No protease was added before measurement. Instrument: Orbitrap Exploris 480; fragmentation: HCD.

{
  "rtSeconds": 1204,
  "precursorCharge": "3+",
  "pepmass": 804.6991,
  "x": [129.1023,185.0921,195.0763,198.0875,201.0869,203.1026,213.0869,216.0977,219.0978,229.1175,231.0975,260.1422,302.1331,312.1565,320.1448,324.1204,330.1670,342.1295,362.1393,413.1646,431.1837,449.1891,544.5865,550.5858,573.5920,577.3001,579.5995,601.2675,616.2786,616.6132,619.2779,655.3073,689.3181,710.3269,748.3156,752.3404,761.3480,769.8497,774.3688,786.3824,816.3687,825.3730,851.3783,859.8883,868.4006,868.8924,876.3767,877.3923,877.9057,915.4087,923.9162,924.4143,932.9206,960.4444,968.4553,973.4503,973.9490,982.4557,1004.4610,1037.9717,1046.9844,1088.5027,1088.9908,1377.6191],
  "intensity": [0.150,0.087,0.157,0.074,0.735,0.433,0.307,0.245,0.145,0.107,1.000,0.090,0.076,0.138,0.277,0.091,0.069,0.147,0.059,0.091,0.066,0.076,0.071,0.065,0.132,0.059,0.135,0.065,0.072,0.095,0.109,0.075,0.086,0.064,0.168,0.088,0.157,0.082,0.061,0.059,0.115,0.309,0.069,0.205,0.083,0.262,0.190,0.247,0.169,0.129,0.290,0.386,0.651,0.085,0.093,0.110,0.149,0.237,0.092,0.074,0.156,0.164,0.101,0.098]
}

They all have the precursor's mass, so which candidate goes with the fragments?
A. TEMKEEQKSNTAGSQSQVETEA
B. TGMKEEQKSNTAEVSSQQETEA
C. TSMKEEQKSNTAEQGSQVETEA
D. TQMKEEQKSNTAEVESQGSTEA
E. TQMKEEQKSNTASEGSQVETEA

Candidate A.

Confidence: very high
Fragment assignments: 219.0978 y(2), 320.1448 y(3), 449.1891 y(4), 231.0975 b(2), 362.1393 b(3), 619.2779 b(5), 748.3156 b(6), 876.3767 b(7), 1004.4610 b(8), 1377.6191 b(12), 689.3181 b(12)^2+, 761.3480 b(14)^2+, 825.3730 b(15)^2+, 868.8924 b(16)^2+, 932.9206 b(17)^2+, 982.4557 b(18)^2+, 1046.9844 b(19)^2+, 201.0869 y(2)-H2O, 302.1331 y(3)-H2O, 431.1837 y(4)-H2O, 1088.5027 y(11)-H2O, 213.0869 b(2)-H2O, 601.2675 b(5)-H2O, 752.3404 b(14)-H2O^2+, 816.3687 b(15)-H2O^2+, 859.8883 b(16)-H2O^2+, 923.9162 b(17)-H2O^2+, 924.4143 b(17)-NH3^2+, 973.4503 b(18)-H2O^2+, 973.9490 b(18)-NH3^2+, 1037.9717 b(19)-H2O^2+, 1088.9908 b(20)-NH3^2+, 203.1026 a(2), 198.0875 int. NT-H2O, 216.0977 int. NT, 229.1175 int. VE, 260.1422 int. MK, 312.1565 int. VET-H2O, 330.1670 int. VET